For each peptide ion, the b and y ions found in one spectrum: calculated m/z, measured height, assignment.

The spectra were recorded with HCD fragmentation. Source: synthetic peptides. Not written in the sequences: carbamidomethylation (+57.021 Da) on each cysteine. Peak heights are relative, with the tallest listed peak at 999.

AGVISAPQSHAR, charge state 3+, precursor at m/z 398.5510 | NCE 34
129.066 79 = b2+
175.119 319 = y1+
228.134 166 = b3+
246.156 69 = y2+
299.656 20 = y5++
348.183 999 = y6++
383.215 110 = y3+
383.701 127 = y7++
427.217 48 = y8++
470.247 526 = y4+
598.306 454 = y5+
695.358 858 = y6+
766.395 139 = y7+
853.427 358 = y8+
966.512 35 = y9+

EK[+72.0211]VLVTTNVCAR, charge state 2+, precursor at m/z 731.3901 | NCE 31
175.119 224 = y1+
246.156 126 = y2+
330.166 999 = b2+
429.234 939 = b3+
460.735 18 = y8++
479.266 12 = b8++
542.318 250 = b4+
641.387 82 = b5+
821.393 13 = y7+
843.482 9 = b7+
1033.546 33 = y9+

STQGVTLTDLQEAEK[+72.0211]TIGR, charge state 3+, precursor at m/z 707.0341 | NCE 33
175.119 315 = y1+
189.087 118 = b2+
232.140 600 = y2+
323.698 48 = y5++
345.224 253 = y3+
374.167 229 = b4+
446.272 683 = y4+
473.235 166 = b5+
574.283 93 = b6+
646.388 572 = y5+
775.431 688 = y6+
788.415 46 = b8+
846.468 930 = y7+
903.442 156 = b9+
975.511 999 = y8+
1103.569 376 = y9+
1216.653 108 = y10+
1331.680 97 = y11+
1432.728 75 = y12+

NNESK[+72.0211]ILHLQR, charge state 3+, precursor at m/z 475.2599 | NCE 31
175.119 999 = y1+
229.093 208 = b2+
277.164 325 = y4++
303.178 247 = y2+
333.706 184 = y5++
358.136 51 = b3+
416.262 374 = y3+
436.230 32 = b7++
445.168 15 = b4+
490.306 282 = y7++
533.822 443 = y8++
553.320 464 = y4+
598.343 164 = y9++
655.365 94 = y10++
666.405 318 = y5+
758.368 23 = b6+
779.489 205 = y6+
979.605 19 = y7+
1066.637 23 = y8+

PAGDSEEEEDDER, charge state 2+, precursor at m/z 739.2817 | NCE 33
169.097 63 = b2+
175.119 999 = y1+
226.119 81 = b3+
304.162 19 = y2+
557.220 57 = b6+
663.258 128 = y5+
944.348 39 = b9+

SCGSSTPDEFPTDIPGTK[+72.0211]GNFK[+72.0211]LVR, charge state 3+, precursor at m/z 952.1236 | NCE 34
175.119 184 = y1+
274.187 88 = y2+
305.091 64 = b3+
387.271 101 = y3+
553.322 20 = y8++
587.388 78 = y4+
603.846 23 = y9++
680.883 737 = y11++
734.456 82 = y5+
848.499 74 = y6+
905.520 541 = y7+
1105.636 166 = y8+
1206.684 86 = y9+
1263.706 241 = y10+
1360.758 999 = y11+
1473.842 31 = y12+
1588.869 18 = y13+
1786.970 25 = y15+

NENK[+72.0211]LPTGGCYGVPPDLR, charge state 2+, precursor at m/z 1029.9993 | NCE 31
175.119 292 = y1+
244.093 156 = b2+
288.203 387 = y2+
358.136 62 = b3+
403.230 29 = y3+
558.252 810 = b4+
597.336 999 = y5+
671.336 190 = b5+
696.404 35 = y6+
731.835 71 = b13++
753.425 54 = y7+
768.389 41 = b6+
942.943 111 = b17++
983.479 16 = b9+
1133.541 8 = y10+
1190.562 23 = y11+
1363.595 71 = b12+